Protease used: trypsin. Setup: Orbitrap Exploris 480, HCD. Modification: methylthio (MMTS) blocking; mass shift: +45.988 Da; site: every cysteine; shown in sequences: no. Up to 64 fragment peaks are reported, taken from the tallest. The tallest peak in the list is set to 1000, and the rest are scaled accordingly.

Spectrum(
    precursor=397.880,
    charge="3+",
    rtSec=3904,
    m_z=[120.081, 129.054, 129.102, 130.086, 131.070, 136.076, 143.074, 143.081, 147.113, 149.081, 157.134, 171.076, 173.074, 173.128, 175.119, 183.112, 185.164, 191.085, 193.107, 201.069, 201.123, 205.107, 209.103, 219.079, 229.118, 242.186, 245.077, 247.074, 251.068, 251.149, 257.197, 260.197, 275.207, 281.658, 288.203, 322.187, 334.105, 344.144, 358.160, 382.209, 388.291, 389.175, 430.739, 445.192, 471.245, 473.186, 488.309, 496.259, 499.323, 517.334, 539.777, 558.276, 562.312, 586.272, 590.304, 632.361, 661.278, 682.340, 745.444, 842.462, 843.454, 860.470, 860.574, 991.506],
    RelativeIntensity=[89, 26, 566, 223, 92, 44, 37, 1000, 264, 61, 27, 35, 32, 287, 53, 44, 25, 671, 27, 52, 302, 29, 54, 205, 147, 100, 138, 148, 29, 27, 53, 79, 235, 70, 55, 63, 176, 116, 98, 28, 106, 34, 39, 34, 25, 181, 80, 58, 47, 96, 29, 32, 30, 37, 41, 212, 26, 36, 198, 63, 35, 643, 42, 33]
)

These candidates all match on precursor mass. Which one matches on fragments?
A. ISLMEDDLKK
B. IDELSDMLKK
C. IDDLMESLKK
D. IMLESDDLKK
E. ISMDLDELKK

Option E.

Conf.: very high
Matched peaks: y7 = 860.470 | y1-H2O = 129.102 | b2 = 201.123 | a2 = 173.128 | y1 = 147.113 | y2 = 275.207 | y1-NH3 = 130.086 | y5 = 632.361 | y6 = 745.444 | int(DLDE) = 473.186 | int(SMD) = 334.105 | int(DLD) = 344.144 | y3 = 388.291 | int(LDE) = 358.160 | y4 = 517.334 | y7-H2O = 842.462 | y8^2 = 496.259 | y2-H2O = 257.197 | y4-H2O = 499.323 | b2-H2O = 183.112 | y7^2 = 430.739 | y8 = 991.506 | y9^2 = 539.777 | int(LDEL) = 471.245